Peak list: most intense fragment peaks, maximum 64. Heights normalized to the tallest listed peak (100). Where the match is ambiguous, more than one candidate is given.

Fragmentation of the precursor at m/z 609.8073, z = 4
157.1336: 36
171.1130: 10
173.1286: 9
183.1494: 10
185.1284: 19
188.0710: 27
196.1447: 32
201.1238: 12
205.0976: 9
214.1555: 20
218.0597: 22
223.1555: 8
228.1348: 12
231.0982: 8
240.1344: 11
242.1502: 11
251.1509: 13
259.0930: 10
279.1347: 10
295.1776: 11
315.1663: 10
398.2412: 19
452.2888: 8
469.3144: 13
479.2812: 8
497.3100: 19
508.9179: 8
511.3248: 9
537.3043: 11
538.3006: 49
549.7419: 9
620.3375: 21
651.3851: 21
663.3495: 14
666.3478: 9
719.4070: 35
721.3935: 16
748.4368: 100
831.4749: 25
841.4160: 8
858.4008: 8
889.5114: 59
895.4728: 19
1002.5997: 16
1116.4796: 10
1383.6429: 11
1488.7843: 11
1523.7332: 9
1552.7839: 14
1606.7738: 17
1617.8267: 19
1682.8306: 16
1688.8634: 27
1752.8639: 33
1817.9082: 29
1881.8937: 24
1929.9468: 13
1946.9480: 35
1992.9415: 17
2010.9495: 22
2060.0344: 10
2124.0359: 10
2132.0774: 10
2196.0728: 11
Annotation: 214.1555 (a2); 242.1502 (b2); 295.1776 (b3-H2O); 537.3043 (b5-H2O); 538.3006 (y4); 651.3851 (y5); 666.3478 (b6-H2O); 748.4368 (y6); 831.4749 (y7-CH4SO); 841.4160 (y13++); 895.4728 (y7); 1488.7843 (y12-CH4SO); 1523.7332 (b13-H2O); 1552.7839 (y12); 1617.8267 (y13-CH4SO); 1688.8634 (y14-CH4SO); 1752.8639 (y14); 1817.9082 (y15-CH4SO); 1881.8937 (y15); 1946.9480 (y16-CH4SO); 1992.9415 (y16-H2O); 2010.9495 (y16); 2060.0344 (y17-CH4SO); 2124.0359 (y17)
Call: QLALEEAEERKEDM[Oxidation]PITRVY [0.99]
Modifications: oxidation on M14
Calculated mass: 2435.2002 Da
Error: -0.1 ppm
Intensity explained: 47%
Bonds covered: 11 of 19
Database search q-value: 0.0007
Source protein: TPR_REGION domain-containing protein (ddl-3, Q9XW00)

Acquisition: The sample under study is from Caenorhabditis elegans. Protein digestion was performed with chymotrypsin.